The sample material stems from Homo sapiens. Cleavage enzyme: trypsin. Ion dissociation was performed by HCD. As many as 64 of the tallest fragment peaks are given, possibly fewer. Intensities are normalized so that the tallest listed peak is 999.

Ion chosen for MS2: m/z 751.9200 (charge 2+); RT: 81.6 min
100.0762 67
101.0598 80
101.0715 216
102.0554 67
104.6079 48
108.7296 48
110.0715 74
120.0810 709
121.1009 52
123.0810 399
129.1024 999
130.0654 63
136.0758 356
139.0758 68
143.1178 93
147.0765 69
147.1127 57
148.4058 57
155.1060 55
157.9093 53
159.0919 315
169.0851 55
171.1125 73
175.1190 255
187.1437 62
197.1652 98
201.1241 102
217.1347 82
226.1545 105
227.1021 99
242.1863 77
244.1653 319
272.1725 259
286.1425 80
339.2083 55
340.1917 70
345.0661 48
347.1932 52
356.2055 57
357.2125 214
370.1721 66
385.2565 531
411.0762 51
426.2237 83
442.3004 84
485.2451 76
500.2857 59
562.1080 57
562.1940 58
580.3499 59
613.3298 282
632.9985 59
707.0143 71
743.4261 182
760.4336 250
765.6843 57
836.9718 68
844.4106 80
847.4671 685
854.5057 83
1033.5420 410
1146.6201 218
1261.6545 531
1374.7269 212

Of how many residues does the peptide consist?
The peptide is 12 residues long.

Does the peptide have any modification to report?
None to report.

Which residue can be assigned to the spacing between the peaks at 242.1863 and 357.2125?
Gap 115.0262: aspartate (D), residue mass 115.0269.

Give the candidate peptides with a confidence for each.
KLDLWSFLDIPR (99%)

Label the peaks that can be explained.
imm F 120.0810, y7 847.4671, y3 385.2565, y10 1261.6545, y8 1033.5420, imm W 159.0919, y2 272.1725, y1 175.1190, y6 760.4336, y9 1146.6201, b3 357.2125, y11 1374.7269, b2 242.1863, b3-17 340.1917, y4 500.2857

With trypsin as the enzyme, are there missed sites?
1 missed: after K1.

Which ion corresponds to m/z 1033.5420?
Ion y8 is the peak at m/z 1033.5420: the last 8 residues (WSFLDIPR), charge 1+.

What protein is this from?
Neuroepithelial cell-transforming gene 1 protein (NET1, Q7Z628), residues 301 to 312.